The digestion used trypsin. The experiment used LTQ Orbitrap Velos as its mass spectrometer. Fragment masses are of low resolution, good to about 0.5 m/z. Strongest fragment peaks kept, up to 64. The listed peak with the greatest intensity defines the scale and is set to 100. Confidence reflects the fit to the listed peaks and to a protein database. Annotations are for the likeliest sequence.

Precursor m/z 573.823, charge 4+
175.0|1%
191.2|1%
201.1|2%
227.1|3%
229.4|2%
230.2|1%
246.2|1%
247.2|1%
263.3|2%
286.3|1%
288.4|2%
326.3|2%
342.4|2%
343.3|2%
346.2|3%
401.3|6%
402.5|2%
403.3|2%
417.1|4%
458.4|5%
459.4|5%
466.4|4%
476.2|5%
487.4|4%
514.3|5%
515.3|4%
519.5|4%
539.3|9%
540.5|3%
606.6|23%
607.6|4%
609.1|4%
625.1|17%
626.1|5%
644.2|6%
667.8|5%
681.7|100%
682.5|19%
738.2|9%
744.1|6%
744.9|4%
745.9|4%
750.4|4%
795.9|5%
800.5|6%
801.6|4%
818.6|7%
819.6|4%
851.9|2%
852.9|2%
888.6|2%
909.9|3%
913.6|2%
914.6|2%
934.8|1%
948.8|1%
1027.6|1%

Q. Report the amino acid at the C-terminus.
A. The residue is arginine (R).

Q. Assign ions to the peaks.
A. 539.3 y4, 625.1 y10++, 681.7 y11++ +L, 738.2 y12++ +I, 606.6 y15+++ +LND, 476.2 b4, 818.6 b7 +LND, 346.2 b3-NH3, 458.4 b4-H2O, 800.5 b7-H2O, 540.5 y4 M+1, 819.6 b7 M+1

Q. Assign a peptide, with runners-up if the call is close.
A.
1. QYAILNDILLPELEKHQVR - 0.99

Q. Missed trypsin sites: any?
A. 1; cleavage was missed after K15.

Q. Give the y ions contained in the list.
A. y4, y10, y11, y12 and y15.

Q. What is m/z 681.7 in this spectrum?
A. The ion y11++ gives the peak at m/z 681.7; it corresponds to the last 11 residues (LLPELEKHQVR), charge 2+.

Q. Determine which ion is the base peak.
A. What appears at m/z 681.7 is y11++, namely the last 11 residues (LLPELEKHQVR), charge 2+.